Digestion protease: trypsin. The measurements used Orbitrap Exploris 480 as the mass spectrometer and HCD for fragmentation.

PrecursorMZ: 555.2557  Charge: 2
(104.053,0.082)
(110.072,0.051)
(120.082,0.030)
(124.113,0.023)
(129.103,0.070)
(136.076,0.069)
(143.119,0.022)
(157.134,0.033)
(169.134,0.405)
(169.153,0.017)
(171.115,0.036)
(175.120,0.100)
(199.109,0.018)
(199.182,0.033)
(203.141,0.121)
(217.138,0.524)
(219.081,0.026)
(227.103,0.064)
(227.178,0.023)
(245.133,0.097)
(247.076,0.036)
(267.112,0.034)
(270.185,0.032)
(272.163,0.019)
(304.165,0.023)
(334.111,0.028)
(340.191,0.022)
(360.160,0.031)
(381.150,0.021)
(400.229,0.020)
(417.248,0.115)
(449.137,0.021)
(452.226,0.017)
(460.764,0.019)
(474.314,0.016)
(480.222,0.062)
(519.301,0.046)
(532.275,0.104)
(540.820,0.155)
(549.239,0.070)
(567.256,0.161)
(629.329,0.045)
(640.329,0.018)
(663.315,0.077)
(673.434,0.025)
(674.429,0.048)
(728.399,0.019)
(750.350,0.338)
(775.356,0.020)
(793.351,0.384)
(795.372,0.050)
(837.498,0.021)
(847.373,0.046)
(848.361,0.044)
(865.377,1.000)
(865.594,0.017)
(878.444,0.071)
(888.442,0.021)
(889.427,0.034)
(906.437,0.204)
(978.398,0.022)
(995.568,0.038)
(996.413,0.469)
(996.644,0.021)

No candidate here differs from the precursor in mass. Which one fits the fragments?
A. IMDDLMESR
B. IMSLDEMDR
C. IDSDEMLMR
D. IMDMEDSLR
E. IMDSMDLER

E.

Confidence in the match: 99%
Assigned peaks: 104.053 is imm(M), 175.120 is y1, 217.138 is a2, 219.081 is int SM, 245.133 is b2, 247.076 is int MD, 304.165 is y2, 334.111 is int MDS, 360.160 is b3, 417.248 is y3, 449.137 is int DSMD, 532.275 is y4, 663.315 is y5, 750.350 is y6, 847.373 is y7-H2O, 865.377 is y7, 978.398 is y8-H2O, 996.413 is y8